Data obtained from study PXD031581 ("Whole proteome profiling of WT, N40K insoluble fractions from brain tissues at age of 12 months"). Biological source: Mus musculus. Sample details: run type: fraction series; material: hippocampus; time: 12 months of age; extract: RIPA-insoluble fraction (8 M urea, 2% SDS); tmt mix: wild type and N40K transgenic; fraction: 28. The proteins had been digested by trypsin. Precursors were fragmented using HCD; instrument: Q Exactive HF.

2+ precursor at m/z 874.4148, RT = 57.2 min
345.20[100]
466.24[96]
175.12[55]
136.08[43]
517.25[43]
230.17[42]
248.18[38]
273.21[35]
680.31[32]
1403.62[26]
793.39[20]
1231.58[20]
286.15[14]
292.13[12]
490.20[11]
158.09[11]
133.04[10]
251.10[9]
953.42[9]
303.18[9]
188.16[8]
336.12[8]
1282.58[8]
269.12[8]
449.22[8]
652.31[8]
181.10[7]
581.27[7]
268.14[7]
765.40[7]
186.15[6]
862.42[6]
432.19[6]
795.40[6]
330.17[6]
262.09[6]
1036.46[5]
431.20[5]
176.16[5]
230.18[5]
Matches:
#1 [+229.1629]-N[+0.9840]GDYLC[+57.0215]TLDYQR, secure
PTMs: a TMT 6/10/11-plex tag on the N-terminus, deamidation on N1 and carbamidomethylation on C6 | Monoisotopic mass: 1746.8086 Da | Precursor error: +3.7 ppm | Share of listed intensity explained: 81% | Backbone bonds with an ion: 9 of 11 | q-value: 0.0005
Peak assignments: 345.20 -> b_1 | 466.24 -> y_3 | 175.12 -> y_1 | 136.08 -> imm Y | 517.25 -> b_3 | 230.17 -> whole tag | 680.31 -> b_4 | 1403.62 -> y_11 | 793.39 -> b_5 | 1231.58 -> y_9 | 286.15 -> y_2-NH3 | 292.13 -> int YQ | 490.20 -> int C[+57.0215]TLD | 158.09 -> y_1-NH3 | 133.04 -> imm C(cam) | 953.42 -> b_6 | 303.18 -> y_2 | 336.12 -> int GDY | 1282.58 -> b_9 | 449.22 -> y_3-NH3 | 652.31 -> a_4 | 581.27 -> y_4 | 765.40 -> a_5 | 795.40 -> y_6 | 330.17 -> int TLD | 262.09 -> int C[+57.0215]T | 1036.46 -> b_7-H2O